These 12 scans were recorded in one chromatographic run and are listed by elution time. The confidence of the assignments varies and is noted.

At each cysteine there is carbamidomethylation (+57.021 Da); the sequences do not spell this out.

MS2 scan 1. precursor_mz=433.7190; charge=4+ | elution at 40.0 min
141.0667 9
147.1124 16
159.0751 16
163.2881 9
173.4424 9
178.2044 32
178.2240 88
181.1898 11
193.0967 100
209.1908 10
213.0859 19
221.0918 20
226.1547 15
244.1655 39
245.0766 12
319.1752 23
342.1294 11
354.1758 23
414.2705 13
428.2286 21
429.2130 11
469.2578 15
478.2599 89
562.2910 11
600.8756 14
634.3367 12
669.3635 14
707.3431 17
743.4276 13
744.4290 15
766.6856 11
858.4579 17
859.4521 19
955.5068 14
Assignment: GYEK(gg)GQPDEELKPK - 0.90
Monoisotopic mass: 1730.8475 Da
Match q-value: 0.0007
Protein: Tyrosine--tRNA ligase, cytoplasmic (YARS1, P54577)
Identified fragments:
141.0667 9 none
147.1124 16 y1
159.0751 16 none
163.2881 9 none
173.4424 9 none
178.2044 32 none
178.2240 88 none
181.1898 11 none
193.0967 100 a2
209.1908 10 none
213.0859 19 internal PD
221.0918 20 b2
226.1547 15 y2-H2O
244.1655 39 y2
245.0766 12 internal DE
319.1752 23 y8+++
342.1294 11 internal PDE
354.1758 23 none
414.2705 13 none
428.2286 21 none
429.2130 11 precursor-H2O++++
469.2578 15 y8-H2O++
478.2599 89 y8++
562.2910 11 y10-NH3++
600.8756 14 none
634.3367 12 none
669.3635 14 none
707.3431 17 none
743.4276 13 y6
744.4290 15 none
766.6856 11 none
858.4579 17 y7
859.4521 19 none
955.5068 14 y8

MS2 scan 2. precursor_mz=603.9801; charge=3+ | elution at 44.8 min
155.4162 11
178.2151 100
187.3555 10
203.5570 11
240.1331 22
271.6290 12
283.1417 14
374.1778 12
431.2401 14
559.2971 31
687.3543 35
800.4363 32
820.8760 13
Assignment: EKFYEAK(gg)LQQQQR - 0.85 or EK(gg)FYEAKLQQQQR - 0.05
Same sequence; the site is what is uncertain.
Monoisotopic mass: 1808.9169 Da
Protein: Pericentriolar material 1 protein (PCM1, Q15154)
Identified fragments for the leading candidate:
155.4162 11 none
178.2151 100 none
187.3555 10 none
203.5570 11 none
240.1331 22 b2-H2O
271.6290 12 none
283.1417 14 none
374.1778 12 none
431.2401 14 y3
559.2971 31 y4
687.3543 35 y5
800.4363 32 y6
820.8760 13 none

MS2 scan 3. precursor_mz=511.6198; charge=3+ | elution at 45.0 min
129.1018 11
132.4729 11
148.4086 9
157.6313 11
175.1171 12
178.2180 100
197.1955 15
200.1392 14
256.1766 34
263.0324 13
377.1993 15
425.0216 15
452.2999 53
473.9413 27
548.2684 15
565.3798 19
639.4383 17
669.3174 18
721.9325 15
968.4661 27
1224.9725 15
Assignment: RVPVLGK(gg)EYTEK - 0.90
Monoisotopic mass: 1531.8358 Da
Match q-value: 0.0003
Protein: Leucine--tRNA ligase, cytoplasmic (LARS1, Q9P2J5)
Identified fragments:
129.1018 11 y1-H2O
132.4729 11 none
148.4086 9 none
157.6313 11 none
175.1171 12 none
178.2180 100 none
197.1955 15 none
200.1392 14 none
256.1766 34 b2
263.0324 13 none
377.1993 15 y3
425.0216 15 none
452.2999 53 b4
473.9413 27 none
548.2684 15 none
565.3798 19 b5
639.4383 17 none
669.3174 18 y5
721.9325 15 none
968.4661 27 y7
1224.9725 15 none

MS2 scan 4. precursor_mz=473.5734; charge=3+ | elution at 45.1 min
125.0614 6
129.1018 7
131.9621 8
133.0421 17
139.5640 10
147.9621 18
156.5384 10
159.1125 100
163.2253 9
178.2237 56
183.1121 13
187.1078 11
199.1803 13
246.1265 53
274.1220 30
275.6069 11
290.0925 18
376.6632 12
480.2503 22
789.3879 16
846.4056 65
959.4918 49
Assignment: SVCLIGDK(gg)EQR - 0.90
Monoisotopic mass: 1417.6984 Da
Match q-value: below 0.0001
Protein: SWI/SNF-related matrix-associated actin-dependent regulator of chromatin subfamily A member 5 (SMARCA5, O60264)
Identified fragments:
125.0614 6 none
129.1018 7 none
131.9621 8 none
133.0421 17 immonium C(cam)
139.5640 10 none
147.9621 18 none
156.5384 10 none
159.1125 100 a2
163.2253 9 none
178.2237 56 none
183.1121 13 none
187.1078 11 b2
199.1803 13 none
246.1265 53 internal CL-CO
274.1220 30 internal CL
275.6069 11 none
290.0925 18 none
376.6632 12 none
480.2503 22 y7++
789.3879 16 y5
846.4056 65 y6
959.4918 49 y7

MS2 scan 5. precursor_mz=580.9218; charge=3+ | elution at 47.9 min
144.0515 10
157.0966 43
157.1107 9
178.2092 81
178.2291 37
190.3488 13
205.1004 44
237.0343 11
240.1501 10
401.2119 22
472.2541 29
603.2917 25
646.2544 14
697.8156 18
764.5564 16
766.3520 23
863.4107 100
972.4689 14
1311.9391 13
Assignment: TMDAGCK(gg)PYMAPER - 0.90
Monoisotopic mass: 1739.7429 Da
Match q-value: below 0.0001
Protein: Dual specificity mitogen-activated protein kinase kinase 3 (MAP2K3, P46734)
Identified fragments:
144.0515 10 none
157.0966 43 none
157.1107 9 none
178.2092 81 none
178.2291 37 none
190.3488 13 none
205.1004 44 a2
237.0343 11 none
240.1501 10 none
401.2119 22 y3
472.2541 29 y4
603.2917 25 y5
646.2544 14 none
697.8156 18 none
764.5564 16 none
766.3520 23 y6
863.4107 100 y7
972.4689 14 none
1311.9391 13 none

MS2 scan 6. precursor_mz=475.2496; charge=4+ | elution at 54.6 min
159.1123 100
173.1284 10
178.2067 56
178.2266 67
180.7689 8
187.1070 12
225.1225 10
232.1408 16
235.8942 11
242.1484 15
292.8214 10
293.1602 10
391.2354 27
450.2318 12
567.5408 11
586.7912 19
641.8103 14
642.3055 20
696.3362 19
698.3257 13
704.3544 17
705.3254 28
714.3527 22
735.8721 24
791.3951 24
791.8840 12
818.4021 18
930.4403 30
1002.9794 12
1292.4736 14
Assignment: SVLQAVQK(gg)TDEGHPFK - 0.90
Monoisotopic mass: 1896.9694 Da
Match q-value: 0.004
Protein: Reticulon-1 (RTN1, Q16799)
Identified fragments:
159.1123 100 a2
173.1284 10 none
178.2067 56 none
178.2266 67 none
180.7689 8 none
187.1070 12 b2
225.1225 10 none
232.1408 16 none
235.8942 11 none
242.1484 15 internal LQ
292.8214 10 none
293.1602 10 y5++
391.2354 27 y3
450.2318 12 none
567.5408 11 none
586.7912 19 y9++
641.8103 14 y10-H2O++
642.3055 20 y10-NH3++
696.3362 19 y6-H2O
698.3257 13 none
704.3544 17 none
705.3254 28 none
714.3527 22 y6
735.8721 24 y12++
791.3951 24 y13-NH3++
791.8840 12 none
818.4021 18 none
930.4403 30 y8
1002.9794 12 none
1292.4736 14 none

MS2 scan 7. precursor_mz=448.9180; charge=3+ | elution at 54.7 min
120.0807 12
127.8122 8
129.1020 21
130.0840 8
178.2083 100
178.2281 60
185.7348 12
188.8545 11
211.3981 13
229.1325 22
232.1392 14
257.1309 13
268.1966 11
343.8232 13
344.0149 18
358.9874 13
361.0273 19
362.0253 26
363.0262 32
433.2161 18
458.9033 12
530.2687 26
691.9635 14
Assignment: GFK(gg)GLVVPSGGGR - 0.90
Monoisotopic mass: 1343.7310 Da
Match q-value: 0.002
Protein: Nuclear pore complex protein Nup50 (NUP50, Q9UKX7)
Identified fragments:
120.0807 12 immonium F
127.8122 8 none
129.1020 21 none
130.0840 8 none
178.2083 100 none
178.2281 60 none
185.7348 12 none
188.8545 11 none
211.3981 13 none
229.1325 22 none
232.1392 14 y2
257.1309 13 none
268.1966 11 none
343.8232 13 none
344.0149 18 none
358.9874 13 none
361.0273 19 none
362.0253 26 none
363.0262 32 none
433.2161 18 y5
458.9033 12 none
530.2687 26 y6
691.9635 14 none

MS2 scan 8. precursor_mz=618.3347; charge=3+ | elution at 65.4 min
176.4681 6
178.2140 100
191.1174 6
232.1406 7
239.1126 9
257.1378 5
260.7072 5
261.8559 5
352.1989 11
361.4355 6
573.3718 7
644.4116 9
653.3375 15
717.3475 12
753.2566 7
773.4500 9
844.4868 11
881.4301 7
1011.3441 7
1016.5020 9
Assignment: THLPGFVEQAEALK(gg)AK - 0.90
Monoisotopic mass: 1851.9843 Da
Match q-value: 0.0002
Protein: Peroxiredoxin-5, mitochondrial (PRDX5, P30044)
Identified fragments:
176.4681 6 none
178.2140 100 none
191.1174 6 none
232.1406 7 none
239.1126 9 b2
257.1378 5 none
260.7072 5 none
261.8559 5 none
352.1989 11 b3
361.4355 6 none
573.3718 7 y4
644.4116 9 y5
653.3375 15 b6
717.3475 12 none
753.2566 7 none
773.4500 9 y6
844.4868 11 y7
881.4301 7 none
1011.3441 7 none
1016.5020 9 none

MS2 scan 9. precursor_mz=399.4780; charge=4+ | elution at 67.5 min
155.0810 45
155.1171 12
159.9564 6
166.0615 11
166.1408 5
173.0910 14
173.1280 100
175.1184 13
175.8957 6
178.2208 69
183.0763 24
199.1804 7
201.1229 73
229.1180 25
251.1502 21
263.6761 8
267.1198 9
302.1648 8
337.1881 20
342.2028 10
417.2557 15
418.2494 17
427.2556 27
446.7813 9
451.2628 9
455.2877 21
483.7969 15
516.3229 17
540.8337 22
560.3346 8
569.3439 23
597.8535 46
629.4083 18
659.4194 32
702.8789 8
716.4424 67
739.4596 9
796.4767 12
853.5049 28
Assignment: EASIDILHSIVK(gg)R - 0.99
Monoisotopic mass: 1593.8839 Da
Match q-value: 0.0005
Protein: 26S proteasome non-ATPase regulatory subunit 11 (PSMD11, O00231)
Identified fragments:
155.0810 45 none
155.1171 12 none
159.9564 6 none
166.0615 11 none
166.1408 5 none
173.0910 14 a2
173.1280 100 none
175.1184 13 y1
175.8957 6 none
178.2208 69 none
183.0763 24 b2-H2O
199.1804 7 none
201.1229 73 none
229.1180 25 none
251.1502 21 none
263.6761 8 none
267.1198 9 none
302.1648 8 none
337.1881 20 none
342.2028 10 internal IDI
417.2557 15 y2
418.2494 17 y6-H2O++
427.2556 27 y6++
446.7813 9 none
451.2628 9 none
455.2877 21 internal IDIL
483.7969 15 y7++
516.3229 17 y3
540.8337 22 none
560.3346 8 none
569.3439 23 none
597.8535 46 y9++
629.4083 18 y4
659.4194 32 none
702.8789 8 none
716.4424 67 y5
739.4596 9 none
796.4767 12 none
853.5049 28 y6

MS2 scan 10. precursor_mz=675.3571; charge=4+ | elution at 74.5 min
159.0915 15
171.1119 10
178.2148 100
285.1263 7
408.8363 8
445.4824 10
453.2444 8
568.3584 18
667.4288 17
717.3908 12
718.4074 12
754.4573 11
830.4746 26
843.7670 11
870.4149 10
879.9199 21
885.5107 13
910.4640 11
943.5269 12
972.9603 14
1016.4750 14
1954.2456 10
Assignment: GLEEITVHNKDEVYQILEK(gg)GAAK - 0.55
Identified fragments:
159.0915 15 none
171.1119 10 b2
178.2148 100 none
285.1263 7 none
408.8363 8 none
445.4824 10 none
453.2444 8 none
568.3584 18 none
667.4288 17 none
717.3908 12 y6
718.4074 12 none
754.4573 11 none
830.4746 26 y7
843.7670 11 none
870.4149 10 none
879.9199 21 none
885.5107 13 none
910.4640 11 y15++
943.5269 12 none
972.9603 14 none
1016.4750 14 none
1954.2456 10 none

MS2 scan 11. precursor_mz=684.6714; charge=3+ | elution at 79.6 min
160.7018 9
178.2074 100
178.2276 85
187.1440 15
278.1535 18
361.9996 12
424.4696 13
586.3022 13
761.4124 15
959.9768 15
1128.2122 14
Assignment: SM(ox)ESIEIDQK(gg)LQEIMK - 0.60
Identified fragments:
160.7018 9 none
178.2074 100 none
178.2276 85 none
187.1440 15 none
278.1535 18 y2
361.9996 12 none
424.4696 13 none
586.3022 13 none
761.4124 15 y6
959.9768 15 none
1128.2122 14 none

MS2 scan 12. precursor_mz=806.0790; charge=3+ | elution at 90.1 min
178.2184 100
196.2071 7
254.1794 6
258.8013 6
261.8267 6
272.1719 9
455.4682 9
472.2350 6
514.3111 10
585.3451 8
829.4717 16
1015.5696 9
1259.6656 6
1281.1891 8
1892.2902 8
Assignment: EATEEQSALPTLMSVMLAK(gg)PR - 0.90
Monoisotopic mass: 2415.2138 Da
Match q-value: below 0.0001
Protein: Serine/threonine-protein kinase tousled-like 2 (TLK2, Q86UE8)
Identified fragments:
178.2184 100 none
196.2071 7 none
254.1794 6 none
258.8013 6 none
261.8267 6 none
272.1719 9 y2
455.4682 9 none
472.2350 6 none
514.3111 10 y3
585.3451 8 y4
829.4717 16 y6
1015.5696 9 y8
1259.6656 6 none
1281.1891 8 none
1892.2902 8 none

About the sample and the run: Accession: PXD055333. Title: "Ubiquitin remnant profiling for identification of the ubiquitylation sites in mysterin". The sample material stems from Homo sapiens. Recorded for this sample: strain: HEK293T; material: cells; extract: K-ε-GG ubiquitin remnant peptide enrichment. Digested with trypsin. Instrument = Orbitrap Fusion Lumos; fragmentation = HCD.